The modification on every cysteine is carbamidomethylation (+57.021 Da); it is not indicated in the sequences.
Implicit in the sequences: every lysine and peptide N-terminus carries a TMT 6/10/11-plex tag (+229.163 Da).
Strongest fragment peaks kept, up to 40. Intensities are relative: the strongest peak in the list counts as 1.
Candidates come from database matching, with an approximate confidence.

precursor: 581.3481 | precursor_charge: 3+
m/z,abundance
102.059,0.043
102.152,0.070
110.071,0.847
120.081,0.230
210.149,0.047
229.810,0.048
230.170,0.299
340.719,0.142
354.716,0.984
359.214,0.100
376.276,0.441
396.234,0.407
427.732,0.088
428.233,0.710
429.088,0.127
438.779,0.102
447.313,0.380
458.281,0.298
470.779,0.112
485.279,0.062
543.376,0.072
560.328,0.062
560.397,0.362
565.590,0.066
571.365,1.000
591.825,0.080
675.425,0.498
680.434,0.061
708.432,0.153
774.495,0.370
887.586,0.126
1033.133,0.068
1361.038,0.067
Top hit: EVLHM[Oxidation]LVDLAK
Match confidence: 0.99
Alternatives: nothing close
PTMs: oxidation on M5; Chemical formula: C73[13C]8H138N16[15N]2O21S; Theoretical neutral mass: 1741.0214 Da; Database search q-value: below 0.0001; Protein: Glucose-6-phosphate isomerase (Gpi, Q6P6V0); Protein positions: 63-73; Protein's organism: Rattus norvegicus; Residues the ladder does not order: none
Fragment annotation:
110.071,imm H
230.170,tag ion
354.716,b4++
359.214,b1+
376.276,y1+
428.233,b5++
447.313,y2+
458.281,b2+
543.376,a3+
560.397,y3+
571.365,b3+
591.825,b8++
675.425,y4+
774.495,y5+

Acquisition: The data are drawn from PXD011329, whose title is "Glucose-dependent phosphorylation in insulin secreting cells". The sample under study is from Rattus norvegicus. Digestion enzyme: trypsin. The spectra were recorded on LTQ Orbitrap Elite.